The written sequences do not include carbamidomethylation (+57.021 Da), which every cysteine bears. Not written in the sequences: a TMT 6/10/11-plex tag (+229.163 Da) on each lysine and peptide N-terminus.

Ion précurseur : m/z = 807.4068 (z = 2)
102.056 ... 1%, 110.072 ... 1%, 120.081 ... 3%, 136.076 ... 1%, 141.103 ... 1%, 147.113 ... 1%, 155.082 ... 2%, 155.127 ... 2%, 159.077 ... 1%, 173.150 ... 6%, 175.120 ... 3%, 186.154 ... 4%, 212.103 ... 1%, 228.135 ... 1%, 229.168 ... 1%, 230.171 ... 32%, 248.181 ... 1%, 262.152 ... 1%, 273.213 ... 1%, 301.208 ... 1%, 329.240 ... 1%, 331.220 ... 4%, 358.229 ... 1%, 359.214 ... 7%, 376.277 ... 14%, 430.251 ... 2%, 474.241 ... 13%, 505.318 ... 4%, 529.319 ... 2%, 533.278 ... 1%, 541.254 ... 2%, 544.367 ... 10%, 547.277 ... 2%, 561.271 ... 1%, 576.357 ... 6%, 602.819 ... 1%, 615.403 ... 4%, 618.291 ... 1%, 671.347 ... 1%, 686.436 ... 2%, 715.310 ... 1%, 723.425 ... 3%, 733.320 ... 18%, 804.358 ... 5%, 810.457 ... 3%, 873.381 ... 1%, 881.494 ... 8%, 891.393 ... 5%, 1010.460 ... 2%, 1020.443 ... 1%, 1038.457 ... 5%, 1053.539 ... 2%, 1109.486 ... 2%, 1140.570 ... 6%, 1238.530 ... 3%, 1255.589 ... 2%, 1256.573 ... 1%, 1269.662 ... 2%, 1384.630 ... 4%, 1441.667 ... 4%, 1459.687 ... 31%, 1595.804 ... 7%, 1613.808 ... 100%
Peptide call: EDSGDASFAEK
Confidence in the match: high
Molecular formula: C63[13C]8H110N14[15N]2O26; Error: +0.3 ppm; Intensity explained: 70%; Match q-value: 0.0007; Protein match: ATP synthase subunit beta (atpD, Q0K5M7); Protein positions: 33-43; Species: Cupriavidus necator; Precursor neutral mass: 1612.799 Da; Peptide ends: one end was not made by the enzyme; Order not shown by the fragments: none
Identified fragments:
* 102.06 = immonium E
* 120.08 = immonium F
* 230.17 = intact tag
* 331.22 = a1
* 359.21 = b1
* 376.28 = y1
* 474.24 = b2
* 505.32 = y2
* 533.28 = a3
* 561.27 = b3
* 576.36 = y3
* 618.29 = b4
* 715.31 = b5-H2O
* 723.43 = y4
* 733.32 = b5
* 804.36 = b6
* 810.46 = y5
* 873.38 = b7-H2O
* 881.49 = y6
* 891.39 = b7
* 1010.46 = a8
* 1020.44 = b8-H2O
* 1038.46 = b8
* 1053.54 = y8
* 1109.49 = b9
* 1140.57 = y9
* 1238.53 = b10
* 1255.59 = y10
* 1613.81 = prec

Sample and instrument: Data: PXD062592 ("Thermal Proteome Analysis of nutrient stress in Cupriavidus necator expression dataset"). Organism of origin: Cupriavidus necator H16. Conditions of this sample: strain: H16; material: cells. The proteins had been digested by trypsin. The mass spectrometer was Q Exactive. Charge deconvolution was applied to those fragments whose charge was readable.